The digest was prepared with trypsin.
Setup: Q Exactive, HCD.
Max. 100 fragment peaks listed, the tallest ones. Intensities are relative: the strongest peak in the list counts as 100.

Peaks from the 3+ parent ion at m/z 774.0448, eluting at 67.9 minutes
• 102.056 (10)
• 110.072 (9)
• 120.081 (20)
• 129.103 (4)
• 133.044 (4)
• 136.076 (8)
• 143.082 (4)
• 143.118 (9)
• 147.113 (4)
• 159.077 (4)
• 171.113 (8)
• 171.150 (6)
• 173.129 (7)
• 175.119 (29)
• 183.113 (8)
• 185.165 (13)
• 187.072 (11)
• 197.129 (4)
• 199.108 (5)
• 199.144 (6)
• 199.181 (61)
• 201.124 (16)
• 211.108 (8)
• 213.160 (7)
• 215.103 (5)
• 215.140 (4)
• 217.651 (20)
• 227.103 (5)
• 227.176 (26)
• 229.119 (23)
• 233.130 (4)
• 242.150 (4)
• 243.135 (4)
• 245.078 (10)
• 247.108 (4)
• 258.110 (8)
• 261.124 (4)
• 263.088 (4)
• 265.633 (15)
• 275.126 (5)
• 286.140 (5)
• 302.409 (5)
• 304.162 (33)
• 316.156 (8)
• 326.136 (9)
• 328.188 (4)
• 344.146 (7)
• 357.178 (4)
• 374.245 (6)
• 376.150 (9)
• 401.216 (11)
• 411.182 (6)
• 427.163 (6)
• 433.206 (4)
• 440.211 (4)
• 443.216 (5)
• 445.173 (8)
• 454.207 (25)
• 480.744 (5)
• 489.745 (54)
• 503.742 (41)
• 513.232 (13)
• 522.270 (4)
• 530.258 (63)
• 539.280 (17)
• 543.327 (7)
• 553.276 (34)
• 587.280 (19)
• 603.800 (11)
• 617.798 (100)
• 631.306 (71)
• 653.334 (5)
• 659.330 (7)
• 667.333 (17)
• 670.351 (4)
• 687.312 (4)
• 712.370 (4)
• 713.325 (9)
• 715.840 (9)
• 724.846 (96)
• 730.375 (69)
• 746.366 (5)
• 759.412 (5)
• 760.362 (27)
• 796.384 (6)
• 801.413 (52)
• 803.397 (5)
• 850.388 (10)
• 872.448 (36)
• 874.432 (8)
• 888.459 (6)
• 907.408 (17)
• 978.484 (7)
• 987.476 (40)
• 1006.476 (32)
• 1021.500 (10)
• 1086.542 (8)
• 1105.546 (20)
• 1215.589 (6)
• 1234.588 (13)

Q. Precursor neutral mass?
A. The expression (m/z − 1.00728) × 3 evaluates to 2319.113 Da.

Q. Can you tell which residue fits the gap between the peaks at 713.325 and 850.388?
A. The residue matching the gap of 137.063 is histidine (H), residue mass 137.059.

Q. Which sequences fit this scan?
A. (pyro)-QYTSIHHGVVEVDAAVTPEER
Match probability: 0.99
Alternatives: -

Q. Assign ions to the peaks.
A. 175.119 (y1+), 304.162 (y2+), 433.206 (y3+), 530.258 (y4+), 265.633 (y4++), 631.306 (y5+), 316.156 (y5++), 730.375 (y6+), 801.413 (y7+), 872.448 (y8+), 987.476 (y9+), 1086.542 (y10+), 1215.589 (y11+), 376.150 (b3+), 713.325 (b6+), 850.388 (b7+), 907.408 (b8+), 454.207 (b8++), 1006.476 (b9+), 503.742 (b9++), 1105.546 (b10+), 553.276 (b10++), 1234.588 (b11+), 617.798 (b11++), 667.333 (b12++), 724.846 (b13++), 760.362 (b14++), 513.232 (y4-NH3+), 712.370 (y6-H2O+), 357.178 (y6-NH3++), 445.173 (b4-H2O+), 715.840 (b13-H2O++), 247.108 (a2+), 978.484 (a9+), 143.082 (internal AA), 143.118 (internal AV-CO), 159.077 (internal DA-CO), 171.113 (internal AV), 171.150 (internal VV-CO), 173.129 (internal SI-CO), 183.113 (internal SI-H2O), 187.072 (internal DA), 199.108 (internal TP), 199.144 (internal VV), 201.124 (internal SI), 211.108 (internal VE-H2O), 215.103 (internal VD), 227.103 (internal PE), 229.119 (internal VE), 242.150 (internal AAV), 258.110 (internal DAA), 275.126 (internal HH), 286.140 (internal VDA), 326.136 (internal EVD-H2O), 328.188 (internal VVE), 344.146 (internal EVD), 443.216 (internal VEVD), 102.056 (imm(E)), 110.072 (imm(H)), 136.076 (imm(Y))